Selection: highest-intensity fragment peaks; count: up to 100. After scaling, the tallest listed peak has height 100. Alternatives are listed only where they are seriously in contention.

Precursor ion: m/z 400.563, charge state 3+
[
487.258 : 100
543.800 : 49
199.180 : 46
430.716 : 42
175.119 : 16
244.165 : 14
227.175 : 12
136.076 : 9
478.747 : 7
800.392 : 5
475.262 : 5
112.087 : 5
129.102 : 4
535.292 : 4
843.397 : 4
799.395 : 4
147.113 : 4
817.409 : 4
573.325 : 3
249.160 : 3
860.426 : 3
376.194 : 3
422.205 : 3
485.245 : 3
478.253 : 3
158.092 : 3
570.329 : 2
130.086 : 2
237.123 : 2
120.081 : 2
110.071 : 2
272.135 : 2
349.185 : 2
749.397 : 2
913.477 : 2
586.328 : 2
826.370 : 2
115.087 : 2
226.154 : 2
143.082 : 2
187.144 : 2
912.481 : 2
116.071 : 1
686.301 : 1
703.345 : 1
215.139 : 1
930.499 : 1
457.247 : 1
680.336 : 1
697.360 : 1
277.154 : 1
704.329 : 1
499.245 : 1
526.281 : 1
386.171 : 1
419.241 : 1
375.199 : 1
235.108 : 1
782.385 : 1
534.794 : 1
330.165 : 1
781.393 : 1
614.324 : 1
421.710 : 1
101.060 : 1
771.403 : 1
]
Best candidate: IILPEGSSDIR
Match probability: 25%
Alternatives: none close
Neutral mass: 1198.667 Da
Fragment ions: y1 175.119, y8 860.426, y8(2+) 430.716, y9(2+) 487.258, y10(2+) 543.800, b2 227.175, b9 912.481, y1-NH3 158.092, y4-NH3(2+) 237.123, y8-NH3 843.397, y8-H2O(2+) 421.710, y8-NH3(2+) 422.205, y9-H2O(2+) 478.253, y9-NH3(2+) 478.747, y10-H2O(2+) 534.794, y10-NH3(2+) 535.292, a2 199.180, immonium R-NH3 112.087, b9 iso1 913.477

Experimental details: Sample species: Drosophila melanogaster. enzyme=trypsin. Precursors were fragmented using HCD; instrument: Q Exactive.